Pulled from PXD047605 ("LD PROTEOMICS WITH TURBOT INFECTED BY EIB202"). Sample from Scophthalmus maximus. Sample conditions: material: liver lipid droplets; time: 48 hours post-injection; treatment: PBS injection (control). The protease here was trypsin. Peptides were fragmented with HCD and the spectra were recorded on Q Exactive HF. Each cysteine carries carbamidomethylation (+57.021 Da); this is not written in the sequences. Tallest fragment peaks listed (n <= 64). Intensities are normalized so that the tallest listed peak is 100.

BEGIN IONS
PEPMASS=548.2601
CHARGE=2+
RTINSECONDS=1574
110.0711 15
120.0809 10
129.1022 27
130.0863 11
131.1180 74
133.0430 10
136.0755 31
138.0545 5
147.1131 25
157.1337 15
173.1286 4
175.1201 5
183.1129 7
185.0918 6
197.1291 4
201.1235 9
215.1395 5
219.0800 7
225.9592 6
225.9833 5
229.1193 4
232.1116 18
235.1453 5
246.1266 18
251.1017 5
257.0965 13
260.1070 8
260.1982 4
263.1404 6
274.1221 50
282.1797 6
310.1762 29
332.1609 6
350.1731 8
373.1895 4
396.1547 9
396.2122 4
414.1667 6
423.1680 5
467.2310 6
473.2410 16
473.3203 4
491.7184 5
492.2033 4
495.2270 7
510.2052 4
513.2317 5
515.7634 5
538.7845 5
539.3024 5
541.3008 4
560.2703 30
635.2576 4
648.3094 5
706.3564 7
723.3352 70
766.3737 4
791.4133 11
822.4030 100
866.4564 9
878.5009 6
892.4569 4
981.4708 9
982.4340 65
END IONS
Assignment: LCVYSYYK, secure
Chemical formula: C52H74N10O14S
Intensity explained: 65%
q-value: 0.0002
Labelled peaks: 129.10 (y1-H2O); 130.09 (y1-NH3); 133.04 (immonium C(cam)); 136.08 (immonium Y); 147.11 (y1); 232.11 (internal CV-CO); 235.15 (internal VY-CO); 246.13 (a2); 251.10 (internal YS); 260.11 (internal CV); 263.14 (internal VY); 274.12 (b2); 310.18 (y2); 332.16 (internal VYS-H2O); 350.17 (internal VYS); 373.19 (b3); 396.15 (internal YSY-H2O); 414.17 (internal YSY); 423.17 (internal CVY); 473.24 (y3); 491.72 (y7++); 510.21 (internal CVYS); 513.23 (internal VYSY); 560.27 (y4); 723.34 (y5); 822.40 (y6); 982.43 (y7)